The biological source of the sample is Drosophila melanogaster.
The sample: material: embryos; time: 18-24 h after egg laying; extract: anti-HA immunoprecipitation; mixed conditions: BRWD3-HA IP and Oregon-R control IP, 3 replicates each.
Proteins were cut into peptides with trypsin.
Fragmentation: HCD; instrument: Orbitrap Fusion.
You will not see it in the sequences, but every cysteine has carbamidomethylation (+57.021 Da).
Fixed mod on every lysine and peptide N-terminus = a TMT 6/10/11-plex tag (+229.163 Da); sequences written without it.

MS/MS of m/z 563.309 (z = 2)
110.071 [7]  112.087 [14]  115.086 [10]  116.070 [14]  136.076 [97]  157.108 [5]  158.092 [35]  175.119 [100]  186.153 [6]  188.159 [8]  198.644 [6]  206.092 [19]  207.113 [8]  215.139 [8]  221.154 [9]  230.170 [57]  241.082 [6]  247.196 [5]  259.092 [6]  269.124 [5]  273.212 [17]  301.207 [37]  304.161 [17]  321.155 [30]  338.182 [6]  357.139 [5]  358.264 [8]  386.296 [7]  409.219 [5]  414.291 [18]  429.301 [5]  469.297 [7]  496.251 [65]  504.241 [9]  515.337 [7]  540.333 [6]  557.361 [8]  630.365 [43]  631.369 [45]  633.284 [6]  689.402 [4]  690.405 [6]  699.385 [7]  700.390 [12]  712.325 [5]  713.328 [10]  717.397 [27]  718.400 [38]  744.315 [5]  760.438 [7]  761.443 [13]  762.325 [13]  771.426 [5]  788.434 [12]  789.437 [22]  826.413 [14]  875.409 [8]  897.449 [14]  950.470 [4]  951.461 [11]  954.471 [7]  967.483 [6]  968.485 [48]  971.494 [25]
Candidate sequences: {"AITDSAYR": 0.99}
PTMs: only the fixed ones
Formula: C46[13C]4H81N12[15N]O16
Theoretical neutral mass: 1124.6029 Da
Intensity explained: 56%
Bonds covered: 7 of 7
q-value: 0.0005
Cleavage: one end was not made by the enzyme
Annotated peaks:
110.071 [7] [?]  112.087 [14] [imm(R-NH3)]  115.086 [10] [?]  116.070 [14] [?]  136.076 [97] [imm(Y)]  157.108 [5] [y1-H2O]  158.092 [35] [y1-NH3]  175.119 [100] [y1]  186.153 [6] [?]  188.159 [8] [?]  198.644 [6] [?]  206.092 [19] [?]  207.113 [8] [?]  215.139 [8] [int IT]  221.154 [9] [?]  230.170 [57] [tag ion]  241.082 [6] [?]  247.196 [5] [?]  259.092 [6] [?]  269.124 [5] [?]  273.212 [17] [a1]  301.207 [37] [b1]  304.161 [17] [?]  321.155 [30] [y2-NH3]  338.182 [6] [y2]  357.139 [5] [?]  358.264 [8] [?]  386.296 [7] [a2]  409.219 [5] [y3]  414.291 [18] [b2]  429.301 [5] [?]  469.297 [7] [?]  496.251 [65] [y4]  504.241 [9] [?]  515.337 [7] [b3]  540.333 [6] [?]  557.361 [8] [?]  630.365 [43] [b4]  631.369 [45] [?]  633.284 [6] [?]  689.402 [4] [a5]  690.405 [6] [?]  699.385 [7] [b5-H2O]  700.390 [12] [?]  712.325 [5] [y6]  713.328 [10] [?]  717.397 [27] [b5]  718.400 [38] [?]  744.315 [5] [?]  760.438 [7] [a6]  761.443 [13] [?]  762.325 [13] [?]  771.426 [5] [?]  788.434 [12] [b6]  789.437 [22] [?]  826.413 [14] [?]  875.409 [8] [?]  897.449 [14] [?]  950.470 [4] [?]  951.461 [11] [?]  954.471 [7] [?]  967.483 [6] [?]  968.485 [48] [?]  971.494 [25] [?]